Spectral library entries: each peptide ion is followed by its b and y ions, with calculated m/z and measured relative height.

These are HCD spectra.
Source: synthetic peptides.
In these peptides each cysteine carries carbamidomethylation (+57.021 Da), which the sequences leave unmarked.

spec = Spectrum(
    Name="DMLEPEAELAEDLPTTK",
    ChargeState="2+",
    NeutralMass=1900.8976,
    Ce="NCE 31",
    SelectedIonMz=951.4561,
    masses=np.array([147.113,247.075,248.160,349.208,360.159,446.261,489.201,494.271,559.345,674.372,707.359,803.415,874.452,915.376,987.536,1028.460,1116.578,1187.615,1316.658,1413.711,1542.753]),
    heights=np.array([2,100,7,4,39,55,9,1,27,14,32,16,29,2,21,1,14,22,5,76,5]),
    assignment=["y1","b2","y2","y3","b3","y4","b4","y9²⁺","y5","y6","y13²⁺","y7","y8","b8","y9","b9","y10","y11","y12","y13","y14"]
)

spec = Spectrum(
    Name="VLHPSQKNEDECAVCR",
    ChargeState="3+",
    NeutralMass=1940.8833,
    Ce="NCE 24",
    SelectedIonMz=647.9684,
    masses=np.array([175.119,213.160,335.150,350.219,434.218,505.255,517.275,574.788,640.772,665.286,704.801,719.325,748.317,754.844,790.457,794.328,796.843,804.378,865.373,909.355,1038.398,1152.441]),
    heights=np.array([2,3,2,39,3,4,2,7,2,6,2,3,7,3,2,6,100,2,14,4,2,3]),
    assignment=["y1","b2","y2","b3","y3","y4","b9²⁺","b10²⁺","y10²⁺","y5","y11²⁺","b12²⁺","y12²⁺","b13²⁺","b7","y6","y13²⁺","b14²⁺","y14²⁺","y7","y8","y9"]
)

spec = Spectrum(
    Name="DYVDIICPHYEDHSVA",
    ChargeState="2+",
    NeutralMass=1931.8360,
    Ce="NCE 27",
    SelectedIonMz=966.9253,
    masses=np.array([279.098,378.166,413.214,493.193,528.241,606.277,607.748,664.290,719.361,720.832,820.347,827.880,829.351,872.867,879.392,1054.459,1214.490,1327.574]),
    heights=np.array([94,34,11,100,16,82,11,13,29,16,10,25,15,35,14,86,65,36]),
    assignment=["b2","b3","y4","b4","y5","b5","y10²⁺","y11²⁺","b6","y12²⁺","y7","y14²⁺","b13²⁺","b14²⁺","b7","y9","y10","y11"]
)

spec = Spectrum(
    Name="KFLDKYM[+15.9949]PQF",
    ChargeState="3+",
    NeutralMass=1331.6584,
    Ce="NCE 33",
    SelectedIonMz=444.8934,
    masses=np.array([166.086,276.171,389.255,398.224,471.741,504.282,520.268,632.377,795.440,942.475]),
    heights=np.array([100,12,6,23,13,15,8,4,4,9]),
    assignment=["y1","b2","b3","b6²⁺","b7²⁺","b4","b8²⁺","b5","b6","b7"]
)

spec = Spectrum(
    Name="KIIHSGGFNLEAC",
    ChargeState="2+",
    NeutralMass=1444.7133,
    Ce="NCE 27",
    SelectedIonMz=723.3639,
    masses=np.array([179.048,242.186,250.086,355.270,379.128,477.761,492.212,492.329,534.303,579.361,598.825,606.255,634.343,636.383,693.404,840.473,867.367,954.516,1067.600,1091.458,1196.642,1204.542,1267.679,1317.626]),
    heights=np.array([100,2,83,9,11,25,4,17,40,5,76,2,72,3,2,9,2,19,32,12,62,5,40,2]),
    assignment=["y1","b2","y2","b3","y3","b9²⁺","y4","b4","b10²⁺","b5","b11²⁺","y5","b12²⁺","b6","b7","b8","y8","b9","b10","y10","b11","y11","b12","y12"]
)

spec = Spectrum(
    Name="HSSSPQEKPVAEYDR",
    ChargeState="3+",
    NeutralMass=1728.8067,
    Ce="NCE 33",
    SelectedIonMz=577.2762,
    masses=np.array([175.119,225.098,312.130,312.640,399.162,425.209,441.209,453.209,489.256,496.215,539.270,582.252,624.274,653.289,666.333,709.849,752.357,753.316,796.881,849.410,881.411,977.505]),
    heights=np.array([21,12,2,3,12,21,2,6,8,3,3,6,15,23,15,5,11,33,21,100,8,5]),
    assignment=["y1","b2","b3","b6²⁺","b4","y7²⁺","b8²⁺","y3","y8²⁺","b5","b10²⁺","y4","b6","y5","y11²⁺","y12²⁺","y6","b7","y14²⁺","y7","b8","y8"]
)

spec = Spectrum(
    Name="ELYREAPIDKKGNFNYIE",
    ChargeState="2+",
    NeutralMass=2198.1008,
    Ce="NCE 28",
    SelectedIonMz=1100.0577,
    masses=np.array([243.134,261.145,424.208,538.251,562.298,672.370,685.319,691.341,757.902,762.378,831.436,856.384,888.457,969.989,972.515,978.994,984.479,1026.531,1035.536,1087.542,1112.573,1215.637,1227.600,1343.732,1400.753,1437.737,1508.774,1514.796,1661.865]),
    heights=np.array([1,3,1,2,5,5,2,8,6,26,13,3,30,62,15,2,13,100,13,71,36,15,5,21,3,7,4,2,2]),
    assignment=["b2","y2","y3","y4","b4","b11²⁺","y5","b5","b13²⁺","b6","b14²⁺","y7","b15²⁺","b16²⁺","b8","y16²⁺","y8","b17²⁺","y17²⁺","b9","y9","b10","y10","b11","b12","y12","y13","b13","b14"]
)

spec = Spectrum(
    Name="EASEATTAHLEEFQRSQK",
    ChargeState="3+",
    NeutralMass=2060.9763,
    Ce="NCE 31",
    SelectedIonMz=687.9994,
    masses=np.array([147.113,201.087,275.171,288.119,362.203,397.219,461.741,518.305,526.262,582.804,646.363,651.333,686.852,737.376,787.900,793.432,823.418,887.940,894.413,922.474,931.456,958.443,966.974,1051.517,1164.601,1301.660,1372.697,1473.745]),
    heights=np.array([15,21,4,18,4,4,3,6,2,8,7,43,24,38,80,15,100,24,2,21,63,4,10,29,25,9,5,2]),
    assignment=["y1","b2","y2","b3","y3","y6²⁺","y7²⁺","y4","y8²⁺","y9²⁺","y5","y10²⁺","y11²⁺","y12²⁺","y13²⁺","y6","y14²⁺","y15²⁺","b16²⁺","y7","y16²⁺","b17²⁺","y17²⁺","y8","y9","y10","y11","y12"]
)

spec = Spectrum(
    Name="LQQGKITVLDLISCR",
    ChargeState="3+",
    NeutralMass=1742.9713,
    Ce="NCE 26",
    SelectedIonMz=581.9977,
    masses=np.array([175.119,242.150,268.136,324.679,335.150,370.208,385.232,422.182,434.766,438.734,491.308,535.266,548.822,555.325,605.364,648.350,659.382,661.906,668.409,687.892,751.922,763.377,769.457,815.951,868.525,876.461,975.529,981.609,1076.577,1096.636,1209.720]),
    heights=np.array([8,52,5,5,11,9,6,92,15,9,7,100,58,6,17,41,2,2,7,15,61,91,15,5,34,39,5,7,10,20,7]),
    assignment=["y1","b2","y4²⁺","y5²⁺","y2","b3","b7²⁺","y3","b8²⁺","y7²⁺","b9²⁺","y4","b10²⁺","b5","b11²⁺","y5","y11²⁺","b12²⁺","b6","y12²⁺","y13²⁺","y6","b7","y14²⁺","b8","y7","y8","b9","y9","b10","b11"]
)

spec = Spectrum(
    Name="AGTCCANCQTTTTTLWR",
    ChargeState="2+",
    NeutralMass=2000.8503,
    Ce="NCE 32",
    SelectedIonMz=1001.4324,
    masses=np.array([175.119,230.114,361.198,390.144,474.282,550.175,575.330,621.212,676.378,735.255,777.425,878.473,895.286,979.521,1023.344,1107.579,1124.392,1267.610,1381.653,1452.690,1612.721,1772.751]),
    heights=np.array([68,12,85,20,53,15,59,18,63,15,67,80,7,99,4,88,6,100,98,68,37,6]),
    assignment=["y1","b3","y2","b4","y3","b5","y4","b6","y5","b7","y6","y7","b8","y8","b9","y9","b10","y10","y11","y12","y13","y14"]
)

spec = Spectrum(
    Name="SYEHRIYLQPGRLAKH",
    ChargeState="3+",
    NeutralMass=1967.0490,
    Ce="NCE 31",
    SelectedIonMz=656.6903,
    masses=np.array([156.077,251.103,284.172,337.156,389.738,393.698,475.230,531.772,595.801,624.394,673.305,726.433,778.468,786.389,794.963,842.950,859.484,906.997,949.453,1062.537,1190.595]),
    heights=np.array([100,5,2,2,5,3,7,6,9,3,2,2,28,3,3,5,5,28,2,3,4]),
    assignment=["y1","b2","y2","b5²⁺","y7²⁺","b6²⁺","b7²⁺","b8²⁺","b9²⁺","y5","b5","y12²⁺","y7","b6","y13²⁺","b14²⁺","y14²⁺","b15²⁺","b7","b8","b9"]
)

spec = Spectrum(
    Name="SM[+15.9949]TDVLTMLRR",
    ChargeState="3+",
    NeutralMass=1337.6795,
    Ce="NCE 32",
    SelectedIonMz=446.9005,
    masses=np.array([175.119,235.075,338.700,395.242,444.304,444.776,502.289,552.813,575.345,626.331,676.392,789.476]),
    heights=np.array([37,14,12,22,2,65,53,100,5,2,7,3]),
    assignment=["y1","b2","y5²⁺","y6²⁺","y3","y7²⁺","y8²⁺","y9²⁺","y4","y10²⁺","y5","y6"]
)

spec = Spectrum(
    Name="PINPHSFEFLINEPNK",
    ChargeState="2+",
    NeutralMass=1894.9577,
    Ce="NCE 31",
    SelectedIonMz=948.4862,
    masses=np.array([147.113,211.144,261.156,325.187,358.208,559.299,601.294,714.378,737.870,786.396,793.399,827.462,922.442,974.531,1069.510,1182.594,1250.642,1295.678,1337.674,1538.764,1571.785]),
    heights=np.array([10,36,7,46,100,9,25,27,62,34,8,7,11,19,9,10,14,12,35,10,37]),
    assignment=["y1","b2","y2","b3","y3","b5","y5","y6","y12²⁺","y13²⁺","b7","y7","b8","y8","b9","b10","y10","b11","y11","b13","y13"]
)